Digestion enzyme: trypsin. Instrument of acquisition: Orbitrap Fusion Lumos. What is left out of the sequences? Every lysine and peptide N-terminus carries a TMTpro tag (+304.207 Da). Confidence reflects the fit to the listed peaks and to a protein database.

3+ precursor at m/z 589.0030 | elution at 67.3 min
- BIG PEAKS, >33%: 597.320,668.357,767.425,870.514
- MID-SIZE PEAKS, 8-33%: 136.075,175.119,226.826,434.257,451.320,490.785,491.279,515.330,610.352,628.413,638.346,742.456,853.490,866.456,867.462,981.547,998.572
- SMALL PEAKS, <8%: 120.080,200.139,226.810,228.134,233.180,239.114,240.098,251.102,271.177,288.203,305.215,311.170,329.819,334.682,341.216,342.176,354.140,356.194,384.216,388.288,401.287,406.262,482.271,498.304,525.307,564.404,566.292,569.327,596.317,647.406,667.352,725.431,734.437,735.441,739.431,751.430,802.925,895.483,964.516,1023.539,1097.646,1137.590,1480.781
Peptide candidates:
  EYAVQQNINILR (secure)
Modifications: only the fixed ones
Molecular formula: C72[13C]7H130N20[15N]2O23
Monoisotopic mass: 1763.9855 Da
Error: +1.0 ppm
Explained intensity: 71%
Precursor neutral mass: 1763.987 Da
Order taken from the database: none
Fragment matches:
  136.08 imm. Y
  175.12 y1
  200.14 internal VQ-CO
  228.13 internal VQ
  271.18 y2-NH3
  288.20 y2
  305.22 whole tag
  341.22 internal INI
  342.18 internal NIN
  356.19 internal VQQ
  401.29 y3
  406.26 a1
  434.26 b1
  491.28 y8-NH3 2+
  498.30 y4-NH3
  515.33 y4
  569.33 a2
  597.32 b2
  628.41 y5
  668.36 b3
  725.43 y6-NH3
  739.43 a4
  742.46 y6
  767.43 b4
  853.49 y7-NH3
  870.51 y7
  895.48 b5
  981.55 y8-NH3
  998.57 y8
  1023.54 b6
  1097.65 y9
  1137.59 b7